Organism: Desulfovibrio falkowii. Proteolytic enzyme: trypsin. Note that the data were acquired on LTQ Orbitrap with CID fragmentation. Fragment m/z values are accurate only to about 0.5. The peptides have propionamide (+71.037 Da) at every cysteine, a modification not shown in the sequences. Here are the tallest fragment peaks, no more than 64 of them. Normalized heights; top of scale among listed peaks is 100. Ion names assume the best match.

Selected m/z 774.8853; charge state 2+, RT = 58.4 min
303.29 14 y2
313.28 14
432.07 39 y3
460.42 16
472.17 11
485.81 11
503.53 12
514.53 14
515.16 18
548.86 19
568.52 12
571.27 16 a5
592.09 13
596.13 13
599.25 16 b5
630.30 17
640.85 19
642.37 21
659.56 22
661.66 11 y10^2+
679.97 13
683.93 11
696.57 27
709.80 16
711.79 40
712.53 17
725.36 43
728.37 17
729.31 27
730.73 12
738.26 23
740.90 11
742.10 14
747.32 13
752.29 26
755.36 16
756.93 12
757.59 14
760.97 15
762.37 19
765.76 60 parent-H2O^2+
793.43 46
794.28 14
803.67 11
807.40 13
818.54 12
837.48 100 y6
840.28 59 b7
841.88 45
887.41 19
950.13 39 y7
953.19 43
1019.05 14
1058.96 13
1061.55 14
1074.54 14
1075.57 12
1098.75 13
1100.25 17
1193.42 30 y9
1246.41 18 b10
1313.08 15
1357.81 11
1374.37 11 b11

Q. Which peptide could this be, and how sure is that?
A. IIEDQIQNYEQR
Chance of being right: 99%